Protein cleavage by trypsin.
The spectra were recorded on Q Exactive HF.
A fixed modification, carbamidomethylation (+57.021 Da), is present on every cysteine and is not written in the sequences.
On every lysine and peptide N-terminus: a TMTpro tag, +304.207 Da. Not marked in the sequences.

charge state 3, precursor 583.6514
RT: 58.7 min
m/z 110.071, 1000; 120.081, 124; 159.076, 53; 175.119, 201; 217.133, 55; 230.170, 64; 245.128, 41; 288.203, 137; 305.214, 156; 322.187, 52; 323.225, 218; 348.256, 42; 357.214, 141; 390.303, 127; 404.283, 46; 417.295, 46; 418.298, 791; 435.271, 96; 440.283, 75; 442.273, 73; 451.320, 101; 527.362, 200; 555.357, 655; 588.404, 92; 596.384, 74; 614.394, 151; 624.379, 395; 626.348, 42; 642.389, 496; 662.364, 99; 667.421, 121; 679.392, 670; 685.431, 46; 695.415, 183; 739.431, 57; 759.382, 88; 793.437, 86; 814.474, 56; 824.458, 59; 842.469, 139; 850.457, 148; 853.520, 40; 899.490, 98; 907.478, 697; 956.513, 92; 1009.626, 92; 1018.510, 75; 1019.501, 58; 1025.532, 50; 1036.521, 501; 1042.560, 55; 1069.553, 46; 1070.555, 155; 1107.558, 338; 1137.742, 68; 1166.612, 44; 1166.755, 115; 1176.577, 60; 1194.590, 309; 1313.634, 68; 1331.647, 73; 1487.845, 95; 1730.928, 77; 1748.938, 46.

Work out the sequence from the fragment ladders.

Taking the precursor at m/z 583.6514 with its charge of 3+, we get a neutral mass of 1747.932 Da.

y ladder (C-terminus first), start = water + proton (19.018):
y1 175.119: +156.101 = R
y2 322.187: +147.068 = F
y3 435.271: +113.084 = L/I
y5 679.392: +244.121 = maybe F + P, or L/I + M; order not shown
y6 793.437: +114.045 = N
y7 850.457: +57.020 = G
y8 907.478: +57.021 = G
y9 1036.521: +129.043 = E
y10 1107.558: +71.037 = A
y11 1194.590: +87.032 = S
y12 1331.647: +137.057 = H
End of the y ladder to MH+: 417.29 = L/I with the terminal +304.21

b-ion ladder, read starting at the N-terminus, from a single proton (1.007):
b1 418.298: +417.291 = L/I with the terminal +304.21
b2 555.357: +137.059 = H
b3 642.389: +87.032 = S
b5 842.469: +200.080 = maybe A + E; order not shown
b6 899.490: +57.021 = G
b7 956.513: +57.023 = G
b8 1070.555: +114.042 = N

Together the steps give LHSAEGGN<244.121>LFR, with each open stretch written as its mass. L stands for leucine or isoleucine, which have the same mass.

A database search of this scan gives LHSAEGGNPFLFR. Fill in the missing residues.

Gap 244.121 -> PF (244.121)
Calculated mass 1747.933 Da; observed 1747.932 Da.

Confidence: confident
Identified fragments:
imm(H) 110.071
imm(F) 120.081
internal SA 159.076
y1 175.119
internal PF-28 217.133
internal PF 245.128
whole tag 305.214
y2 322.187
b4^2+ 357.214
a1 390.303
b1 418.298
y3 435.271
a2 527.362
b2 555.357
a3 614.394
b3-18 624.379
b3 642.389
y5-17 662.364
y5 679.392
b4-18 695.415
y6 793.437
a5 814.474
b5-18 824.458
b5 842.469
y7 850.457
b6 899.490
y8 907.478
b7 956.513
y9-18 1018.510
y9-17 1019.501
y9 1036.521
a8 1042.560
b8 1070.555
y10 1107.558
y11-18 1176.577
y11 1194.590
y12-18 1313.634
y12 1331.647
precursor 1748.938